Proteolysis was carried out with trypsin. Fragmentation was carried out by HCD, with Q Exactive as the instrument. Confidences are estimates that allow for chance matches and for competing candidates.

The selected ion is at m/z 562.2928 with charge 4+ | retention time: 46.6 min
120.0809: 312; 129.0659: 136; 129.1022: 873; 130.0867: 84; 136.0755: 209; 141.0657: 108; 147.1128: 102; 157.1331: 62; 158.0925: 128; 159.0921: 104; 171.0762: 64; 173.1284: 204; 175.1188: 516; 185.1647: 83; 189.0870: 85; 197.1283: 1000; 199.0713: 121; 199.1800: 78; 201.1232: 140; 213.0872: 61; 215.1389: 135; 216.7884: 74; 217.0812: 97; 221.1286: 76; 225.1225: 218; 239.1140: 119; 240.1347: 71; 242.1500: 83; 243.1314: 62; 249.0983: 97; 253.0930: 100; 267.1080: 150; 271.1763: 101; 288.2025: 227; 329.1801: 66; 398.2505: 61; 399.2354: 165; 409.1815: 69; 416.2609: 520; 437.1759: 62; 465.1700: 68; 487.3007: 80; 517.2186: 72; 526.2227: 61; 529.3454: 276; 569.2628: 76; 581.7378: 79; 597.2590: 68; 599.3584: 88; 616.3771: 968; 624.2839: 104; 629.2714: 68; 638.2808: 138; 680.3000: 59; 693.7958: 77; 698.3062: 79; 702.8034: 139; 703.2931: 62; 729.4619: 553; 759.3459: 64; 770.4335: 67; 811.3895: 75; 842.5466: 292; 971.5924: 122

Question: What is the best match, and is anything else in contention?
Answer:
* [Gln->pyro-Glu]-QLESEHTSKDHELLSLQIR (90%)

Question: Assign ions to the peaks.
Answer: 158.09 = y1-NH3 | 171.08 = internal TS-H2O | 173.13 = internal LS-CO | 175.12 = y1 | 189.09 = internal TS | 197.13 = a2 | 199.07 = internal ES-H2O | 201.12 = internal LS | 215.14 = internal LE-CO | 217.08 = internal ES | 225.12 = b2 | 239.11 = internal HT | 242.15 = internal LQ | 243.13 = internal LE | 249.10 = internal EH-H2O | 253.09 = internal DH | 267.11 = internal EH | 271.18 = y2-NH3 | 288.20 = y2 | 329.18 = internal SLQ | 398.25 = y3-H2O | 399.24 = y3-NH3 | 416.26 = y3 | 529.35 = y4 | 616.38 = y5 | 629.27 = b11-H2O 2+ | 638.28 = b11 2+ | 693.80 = b12-H2O 2+ | 702.80 = b12 2+ | 729.46 = y6 | 759.35 = b13 2+ | 770.43 = y13 2+ | 842.55 = y7 | 971.59 = y8

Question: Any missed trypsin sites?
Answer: 1 skipped, after K9.

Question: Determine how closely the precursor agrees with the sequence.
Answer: The theoretical value, m/z 562.2907, yields a relative error of +3.7 ppm.